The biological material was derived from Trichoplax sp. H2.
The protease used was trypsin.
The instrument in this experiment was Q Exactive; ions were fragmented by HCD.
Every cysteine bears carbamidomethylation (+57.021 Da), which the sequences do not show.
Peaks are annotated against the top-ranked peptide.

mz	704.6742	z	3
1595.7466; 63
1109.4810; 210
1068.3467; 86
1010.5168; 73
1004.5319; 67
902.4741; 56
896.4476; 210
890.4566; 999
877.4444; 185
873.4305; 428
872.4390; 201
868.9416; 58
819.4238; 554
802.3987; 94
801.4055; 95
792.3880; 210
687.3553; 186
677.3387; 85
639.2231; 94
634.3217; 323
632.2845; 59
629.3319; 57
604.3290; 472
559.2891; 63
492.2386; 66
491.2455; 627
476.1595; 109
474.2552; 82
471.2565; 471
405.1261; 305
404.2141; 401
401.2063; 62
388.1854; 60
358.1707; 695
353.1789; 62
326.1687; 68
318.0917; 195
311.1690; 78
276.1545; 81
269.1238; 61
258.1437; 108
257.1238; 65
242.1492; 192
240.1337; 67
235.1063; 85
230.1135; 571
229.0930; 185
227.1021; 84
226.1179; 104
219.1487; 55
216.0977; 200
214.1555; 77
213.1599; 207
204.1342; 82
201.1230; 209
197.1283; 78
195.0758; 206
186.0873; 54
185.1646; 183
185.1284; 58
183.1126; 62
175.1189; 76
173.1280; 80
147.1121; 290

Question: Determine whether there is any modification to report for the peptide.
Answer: No reportable modification.

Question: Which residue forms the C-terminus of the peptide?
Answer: K = lysine.

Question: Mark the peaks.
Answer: y1 +K = 147.1121; y2 +E = 276.1545; y4 +GA = 404.2141; y5 +S = 491.2455; y6 +L = 604.3290; y8 +NT = 819.4238; y9 +A = 890.4566; b2 +TQ = 230.1135; b3 +Q = 358.1707; b4 +I = 471.2565; b5 +Y = 634.3217; b7 +AS = 792.3880; b10 +SDD = 1109.4810; y2-H2O = 258.1437; y8-H2O = 801.4055; y8-NH3 = 802.3987; y8-H2O^2+ = 401.2063; y9-H2O = 872.4390; y9-NH3 = 873.4305; internal LS-CO = 173.1280; internal LS-H2O = 183.1126; internal IA = 185.1284; internal AN = 186.0873; internal LS = 201.1230; internal QI-CO = 214.1555; internal NT = 216.0977; internal YA = 235.1063; internal QI = 242.1492; internal QQ = 257.1238; internal SDD = 318.0917; internal SSDD = 405.1261

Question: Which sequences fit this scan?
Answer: TQQIYASSDDIANTLSGAEK
Confidence: 99%